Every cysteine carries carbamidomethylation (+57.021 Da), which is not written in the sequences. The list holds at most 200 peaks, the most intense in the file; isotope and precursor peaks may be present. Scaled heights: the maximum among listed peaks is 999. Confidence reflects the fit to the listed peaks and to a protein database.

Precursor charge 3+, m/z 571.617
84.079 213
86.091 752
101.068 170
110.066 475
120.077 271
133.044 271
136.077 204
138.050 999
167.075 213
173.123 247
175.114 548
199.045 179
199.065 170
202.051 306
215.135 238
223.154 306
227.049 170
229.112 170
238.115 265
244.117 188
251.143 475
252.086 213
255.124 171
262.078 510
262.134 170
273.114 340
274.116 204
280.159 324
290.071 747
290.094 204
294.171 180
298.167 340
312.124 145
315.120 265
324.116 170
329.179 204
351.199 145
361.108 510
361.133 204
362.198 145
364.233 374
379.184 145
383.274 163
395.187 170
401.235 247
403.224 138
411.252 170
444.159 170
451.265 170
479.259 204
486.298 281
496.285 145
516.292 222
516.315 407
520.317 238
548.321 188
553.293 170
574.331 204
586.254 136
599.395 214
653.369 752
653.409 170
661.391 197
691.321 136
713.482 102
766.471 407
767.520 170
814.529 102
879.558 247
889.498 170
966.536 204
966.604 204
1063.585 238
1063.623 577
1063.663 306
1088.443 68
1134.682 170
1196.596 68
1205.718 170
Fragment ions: 403.224 = y3 +LDR, 516.315 = y4 +L, 653.369 = y5 +H, 766.471 = y6 +I, 879.558 = y7 +I, 1063.623 = y9 +PS, 1134.682 = y10 +A, 1205.718 = y11 +A, 273.114 = y2-NH3, 361.108 = b3-H2O, 444.159 = b4-CH4SO, 133.044 = Imm-C(cam)
Peptide candidates:
  AM[+15.9949]CEAAPSIIHLLDR [confident, 99%]
Monoisotopic mass: 1711.8386 Da
Bond coverage: 8 of 14
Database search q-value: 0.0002
From protein: Succinate dehydrogenase flavoprotein subunit (sdhA, P08065)
Location: 84-98
Neutral mass: 1711.829 Da
Order not fixed by the main ion series: A1-E4, P7-S8, L13-R15

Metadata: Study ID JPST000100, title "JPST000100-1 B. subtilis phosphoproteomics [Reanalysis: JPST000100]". Sample organism: Bacillus subtilis. Conditions of this sample: extract: phosphopeptide enrichment. Protein digestion was performed with trypsin. The peptides were measured on TripleTOF 5600.